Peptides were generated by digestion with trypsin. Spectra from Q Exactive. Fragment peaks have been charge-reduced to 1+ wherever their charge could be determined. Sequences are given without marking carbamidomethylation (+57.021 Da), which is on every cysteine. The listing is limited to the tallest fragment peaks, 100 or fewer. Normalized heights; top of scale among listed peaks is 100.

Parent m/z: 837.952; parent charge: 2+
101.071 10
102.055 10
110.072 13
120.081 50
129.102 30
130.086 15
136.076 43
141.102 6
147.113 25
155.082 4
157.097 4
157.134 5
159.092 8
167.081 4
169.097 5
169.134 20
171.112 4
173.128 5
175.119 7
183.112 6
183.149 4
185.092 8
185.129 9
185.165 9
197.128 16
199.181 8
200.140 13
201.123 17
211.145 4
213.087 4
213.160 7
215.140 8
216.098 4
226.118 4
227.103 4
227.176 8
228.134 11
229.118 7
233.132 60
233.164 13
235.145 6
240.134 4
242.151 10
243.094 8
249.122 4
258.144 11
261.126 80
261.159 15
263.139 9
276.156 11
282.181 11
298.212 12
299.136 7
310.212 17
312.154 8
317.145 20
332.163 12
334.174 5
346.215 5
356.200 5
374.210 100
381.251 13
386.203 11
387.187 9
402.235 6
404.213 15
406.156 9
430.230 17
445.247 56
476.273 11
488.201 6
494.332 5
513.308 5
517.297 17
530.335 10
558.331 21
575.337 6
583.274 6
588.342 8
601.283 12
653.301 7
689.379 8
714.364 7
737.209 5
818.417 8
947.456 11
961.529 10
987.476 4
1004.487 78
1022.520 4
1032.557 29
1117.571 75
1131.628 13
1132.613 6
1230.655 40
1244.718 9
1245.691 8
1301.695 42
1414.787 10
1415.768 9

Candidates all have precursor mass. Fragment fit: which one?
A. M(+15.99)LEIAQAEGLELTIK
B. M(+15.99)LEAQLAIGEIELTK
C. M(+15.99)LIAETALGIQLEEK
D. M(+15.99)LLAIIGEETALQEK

Result: D, M(+15.99)LLAIIGEETALQEK.

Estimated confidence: confident, 99%
Marked peaks: 147.113 (y1 +K); 276.156 (y2 +E); 404.213 (y3 +Q); 517.297 (y4 +L); 689.379 (y6 +TA); 818.417 (y7 +E); 1004.487 (y9 +GE); 1117.571 (y10 +I); 1230.655 (y11 +I); 1301.695 (y12 +A); 1414.787 (y13 +L); 261.126 (b2 +M(+15.99)L); 374.210 (b3 +L); 445.247 (b4 +A); 558.331 (b5 +I); 129.102 (y1-H2O); 130.086 (y1-NH3); 258.144 (y2-H2O); 386.203 (y3-H2O); 387.187 (y3-NH3); 197.128 (b2-CH4SO); 310.212 (b3-CH4SO); 356.200 (b3-H2O); 381.251 (b4-CH4SO); 494.332 (b5-CH4SO); 233.132 (a2); 346.215 (a3); 530.335 (a5); 157.134 (int. LA-CO); 171.112 (int. IG); 185.129 (int. LA); 199.181 (int. LL-CO); 227.176 (int. LL); 242.151 (int. LQ); 298.212 (int. LLA); 101.071 (Q immonium); 102.055 (E immonium)